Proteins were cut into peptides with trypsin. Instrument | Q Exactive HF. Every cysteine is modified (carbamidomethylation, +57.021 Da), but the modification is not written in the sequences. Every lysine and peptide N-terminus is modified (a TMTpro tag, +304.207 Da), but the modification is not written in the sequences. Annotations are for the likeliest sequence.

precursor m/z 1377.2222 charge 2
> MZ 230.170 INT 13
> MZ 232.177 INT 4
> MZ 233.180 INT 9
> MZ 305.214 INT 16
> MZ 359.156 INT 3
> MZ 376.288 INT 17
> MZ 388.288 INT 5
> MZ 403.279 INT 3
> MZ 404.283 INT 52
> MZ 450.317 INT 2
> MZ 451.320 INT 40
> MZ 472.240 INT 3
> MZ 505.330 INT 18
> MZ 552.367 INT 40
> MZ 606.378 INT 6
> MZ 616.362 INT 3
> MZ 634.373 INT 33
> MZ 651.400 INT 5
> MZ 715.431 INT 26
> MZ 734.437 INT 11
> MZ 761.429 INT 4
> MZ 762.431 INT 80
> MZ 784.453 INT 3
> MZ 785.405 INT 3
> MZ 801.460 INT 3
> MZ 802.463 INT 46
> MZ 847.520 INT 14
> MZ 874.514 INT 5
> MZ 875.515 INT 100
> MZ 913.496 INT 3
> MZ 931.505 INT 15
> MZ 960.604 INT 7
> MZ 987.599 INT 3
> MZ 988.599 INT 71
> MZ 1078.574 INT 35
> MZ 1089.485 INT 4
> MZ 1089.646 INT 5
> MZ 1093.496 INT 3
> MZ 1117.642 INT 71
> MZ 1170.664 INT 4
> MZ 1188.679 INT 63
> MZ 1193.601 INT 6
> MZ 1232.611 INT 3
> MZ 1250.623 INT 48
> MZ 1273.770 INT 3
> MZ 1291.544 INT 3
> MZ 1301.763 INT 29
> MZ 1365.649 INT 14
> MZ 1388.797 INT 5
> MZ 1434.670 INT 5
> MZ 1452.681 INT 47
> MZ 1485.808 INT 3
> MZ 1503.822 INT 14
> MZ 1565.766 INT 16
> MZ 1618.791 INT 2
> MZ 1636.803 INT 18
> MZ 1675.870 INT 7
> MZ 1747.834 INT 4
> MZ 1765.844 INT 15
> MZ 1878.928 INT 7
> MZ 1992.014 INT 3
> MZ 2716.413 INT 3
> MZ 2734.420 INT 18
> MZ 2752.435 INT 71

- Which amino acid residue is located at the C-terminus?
  Lysine, written K.

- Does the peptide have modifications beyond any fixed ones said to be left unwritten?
  Yes, it carries deamidation on N11.

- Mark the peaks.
  305.214: tag ion | 359.156: int. TEQ | 376.288: a1+ | 404.283: b1+ | 451.320: y1+ | 472.240: int. TEQL | 505.330: b2+ | 552.367: y2+ | 606.378: a3+ | 616.362: b3-H2O+ | 634.373: b3+ | 715.431: y3+ | 734.437: a4+ | 762.431: b4+ | 784.453: y4-H2O+ | 802.463: y4+ | 847.520: a5+ | 875.515: b5+ | 913.496: y5-H2O+ | 931.505: y5+ | 960.604: a6+ | 988.599: b6+ | 1078.574: y6+ | 1089.646: a7+ | 1117.642: b7+ | 1170.664: b8-H2O+ | 1188.679: b8+ | 1193.601: y7+ | 1232.611: y8-H2O+ | 1250.623: y8+ | 1273.770: a9+ | 1301.763: b9+ | 1365.649: y9+ | 1388.797: b10+ | 1434.670: y10-H2O+ | 1452.681: y10+ | 1485.808: b11-H2O+ | 1503.822: b11+ | 1565.766: y11+ | 1618.791: y12-H2O+ | 1636.803: y12+ | 1675.870: b13+ | 1747.834: y13-H2O+ | 1765.844: y13+ | 1878.928: y14+ | 1992.014: y15+

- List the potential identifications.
  * VTEQLIEAISN(deam)GDFESYTK (99%)

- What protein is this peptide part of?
  Calcium/calmodulin-dependent protein kinase type II subunit alpha (Camk2a, P11275), residues 353 to 371.

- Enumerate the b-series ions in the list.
  b1, b2, b3, b4, b5, b6, b7, b8, b9, b10, b11 and b13.